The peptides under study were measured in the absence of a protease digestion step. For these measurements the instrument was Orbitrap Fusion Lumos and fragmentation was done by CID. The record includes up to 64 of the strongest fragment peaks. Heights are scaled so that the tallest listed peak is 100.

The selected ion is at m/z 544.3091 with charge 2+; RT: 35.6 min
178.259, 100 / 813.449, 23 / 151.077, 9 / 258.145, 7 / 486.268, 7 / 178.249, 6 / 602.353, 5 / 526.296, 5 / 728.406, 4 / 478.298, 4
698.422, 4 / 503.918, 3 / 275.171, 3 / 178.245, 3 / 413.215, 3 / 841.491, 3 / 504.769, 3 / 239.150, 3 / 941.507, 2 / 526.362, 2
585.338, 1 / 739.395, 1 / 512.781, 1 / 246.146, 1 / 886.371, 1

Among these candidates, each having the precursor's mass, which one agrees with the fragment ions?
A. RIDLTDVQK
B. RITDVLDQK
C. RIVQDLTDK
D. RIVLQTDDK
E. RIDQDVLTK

Best fit: B
Matched b and y ions stand at 3 for A, 7 for B, 1 for C, 1 for D and 1 for E.

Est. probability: 0.99
Assignments: {"275.17": "y2", "602.35": "y5", "486.27": "b4", "585.34": "b5", "698.42": "b6", "813.45": "b7", "941.51": "b8", "258.15": "y2-NH3"}